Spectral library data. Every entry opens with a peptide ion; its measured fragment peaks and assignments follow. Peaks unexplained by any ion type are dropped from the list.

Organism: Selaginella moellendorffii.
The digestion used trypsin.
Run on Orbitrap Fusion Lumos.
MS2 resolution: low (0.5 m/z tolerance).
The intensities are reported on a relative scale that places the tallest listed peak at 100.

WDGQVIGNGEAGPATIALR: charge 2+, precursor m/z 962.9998
(1439.11, 15) y15
(1340.95, 19) y14 13C
(1340.02, 50) y14
(1227.96, 35) y13 13C
(1226.93, 100) y13
(1209.87, 15) y13-NH3
(1169.96, 18) y12
(1127.76, 14) b11
(1055.79, 27) y11
(998.93, 13) y10
(870.79, 15) y9 13C
(869.79, 59) y9
(799.81, 17) y8 13C
(798.72, 41) y8
(741.66, 17) y7
(699.54, 15) b6
Est. probability: 99%

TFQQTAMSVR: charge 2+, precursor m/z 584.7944
(994.72, 10) b9
(921.62, 7) y8 13C
(920.63, 14) y8
(793.62, 7) y7 13C
(792.68, 20) y7
(664.39, 10) y6
(576.20, 100) precursor-H2O++
(564.55, 6) y5 13C
(563.48, 14) y5
(492.41, 9) y4
(460.94, 24) y8++
(361.30, 7) y3
Est. probability: 99%

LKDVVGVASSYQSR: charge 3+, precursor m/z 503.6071
(798.53, 42) y7
(782.65, 38) b8
(764.59, 55) b8-H2O
(728.49, 37) y6 13C
(727.47, 100) y6
(712.59, 28) b7 13C
(711.61, 71) b7
(641.52, 22) y5 13C
(640.47, 63) y5
(624.63, 31) b12++
(612.48, 23) b6
(560.61, 18) b11++
(555.48, 37) b5
(554.41, 22) y4 13C
(553.38, 96) y4
(497.81, 56) precursor-H2O+++
(479.03, 43) b10++
(477.97, 34) y9++
(470.13, 53) b10-H2O++
(469.00, 30) y9-H2O++
(435.55, 34) b9++
(399.95, 48) y7++
(364.37, 51) y6++
(356.42, 31) b7++
Est. probability: 99%